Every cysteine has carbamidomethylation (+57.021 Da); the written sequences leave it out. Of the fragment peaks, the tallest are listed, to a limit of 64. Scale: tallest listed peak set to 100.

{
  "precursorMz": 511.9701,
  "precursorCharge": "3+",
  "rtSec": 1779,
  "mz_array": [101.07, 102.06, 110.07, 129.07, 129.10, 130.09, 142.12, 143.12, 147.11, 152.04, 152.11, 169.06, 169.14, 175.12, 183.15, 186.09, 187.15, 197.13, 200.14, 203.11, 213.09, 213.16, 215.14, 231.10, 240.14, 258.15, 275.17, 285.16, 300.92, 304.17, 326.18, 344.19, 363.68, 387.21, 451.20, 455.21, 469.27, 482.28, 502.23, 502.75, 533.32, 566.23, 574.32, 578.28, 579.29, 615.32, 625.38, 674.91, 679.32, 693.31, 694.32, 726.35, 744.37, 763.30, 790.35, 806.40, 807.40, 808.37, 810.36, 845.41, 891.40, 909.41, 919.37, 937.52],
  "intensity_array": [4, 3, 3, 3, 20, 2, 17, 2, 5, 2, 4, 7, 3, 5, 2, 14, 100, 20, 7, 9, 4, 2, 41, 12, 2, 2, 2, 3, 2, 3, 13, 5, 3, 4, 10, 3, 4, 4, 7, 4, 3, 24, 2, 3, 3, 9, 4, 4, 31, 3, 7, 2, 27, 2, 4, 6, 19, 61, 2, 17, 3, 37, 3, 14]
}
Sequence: GQVLAKPGSITPHTK
How sure: low
Runners-up: GQVIAKPGSITPHTK, very low
Mass alone cannot separate the I and L versions.
Measured neutral mass: 1532.888 Da
Marked peaks for the first candidate: 101.07 imm(Q), 110.07 imm(H), 129.10 y1-H2O+, 130.09 y1-NH3+, 147.11 y1+, 169.06 b2-NH3+, 186.09 b2+, 285.16 b3+, 469.27 y9++, 482.28 y4+, 533.32 y10++, 625.38 y12++, 674.91 y13++, 937.52 y9+

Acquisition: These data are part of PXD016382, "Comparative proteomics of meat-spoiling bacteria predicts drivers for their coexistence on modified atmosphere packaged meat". Experimental condition: material: bacterial cells; medium: meat simulation medium; time: exponential growth phase. The digestion used trypsin. Which instrument and fragmentation? Q Exactive HF-X and HCD.